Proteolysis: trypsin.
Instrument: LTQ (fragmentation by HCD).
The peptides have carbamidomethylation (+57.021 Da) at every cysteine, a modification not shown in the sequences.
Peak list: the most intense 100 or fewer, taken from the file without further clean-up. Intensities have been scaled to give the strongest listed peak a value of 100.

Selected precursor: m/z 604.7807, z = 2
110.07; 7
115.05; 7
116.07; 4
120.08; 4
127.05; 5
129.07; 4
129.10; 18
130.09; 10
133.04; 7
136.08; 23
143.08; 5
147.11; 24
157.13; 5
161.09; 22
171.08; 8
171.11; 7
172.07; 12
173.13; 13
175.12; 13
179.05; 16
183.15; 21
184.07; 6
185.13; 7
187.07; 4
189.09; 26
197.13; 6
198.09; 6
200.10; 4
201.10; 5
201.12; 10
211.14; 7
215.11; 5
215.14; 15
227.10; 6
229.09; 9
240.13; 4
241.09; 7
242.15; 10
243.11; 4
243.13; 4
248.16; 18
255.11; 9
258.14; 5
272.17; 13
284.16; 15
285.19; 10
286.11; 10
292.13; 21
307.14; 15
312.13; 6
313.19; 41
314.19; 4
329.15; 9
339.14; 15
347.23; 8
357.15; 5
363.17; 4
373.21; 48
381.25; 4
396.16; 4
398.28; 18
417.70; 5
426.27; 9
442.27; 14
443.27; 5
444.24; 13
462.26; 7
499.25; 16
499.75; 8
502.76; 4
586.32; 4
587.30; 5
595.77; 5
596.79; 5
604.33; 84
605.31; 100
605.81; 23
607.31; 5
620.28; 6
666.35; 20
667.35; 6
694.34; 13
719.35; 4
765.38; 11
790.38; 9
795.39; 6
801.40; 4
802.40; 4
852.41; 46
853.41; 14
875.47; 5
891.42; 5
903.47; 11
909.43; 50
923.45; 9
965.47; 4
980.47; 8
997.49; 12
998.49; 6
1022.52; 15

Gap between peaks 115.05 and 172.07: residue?
Gap 57.02: glycine (G), residue mass 57.02.

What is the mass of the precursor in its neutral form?
Mass (neutral) 1207.547 Da, computed as (m/z − 1.00728) × 2.

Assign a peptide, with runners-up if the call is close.
GGGGGAGEGFDVTK (0.99)

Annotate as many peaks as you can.
| m/z | ion |
|---|---|
| 115.05 | b2 |
| 120.08 | immonium F |
| 129.10 | y1-H2O |
| 130.09 | y1-NH3 |
| 147.11 | y1 |
| 172.07 | b3 |
| 201.10 | a4 |
| 229.09 | b4 |
| 243.11 | int. GGGA |
| 248.16 | y2 |
| 286.11 | b5 |
| 329.15 | a6 |
| 339.14 | b6-H2O |
| 347.23 | y3 |
| 357.15 | b6 |
| 396.16 | b7-H2O |
| 417.70 | y8-H2O(2+) |
| 444.24 | y4-H2O |
| 462.26 | y4 |
| 595.77 | p-H2O(2+) |
| 666.35 | y6 |
| 667.35 | y6 13C |
| 795.39 | y7 |
| 852.41 | y8 |
| 853.41 | y8 13C |
| 923.45 | y9 |
| 980.47 | y10 |

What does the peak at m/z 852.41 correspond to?
Peak at m/z 852.41, assigned y8: the last 8 residues (GEGFDVTK), charge 1+.

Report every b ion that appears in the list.
b2, b3, b4, b5 and b6.

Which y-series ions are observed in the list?
y1, y2, y3, y4, y6, y7, y8, y9 and y10.

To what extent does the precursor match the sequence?
The error is -0.1 ppm, given a calculated m/z of 604.7807.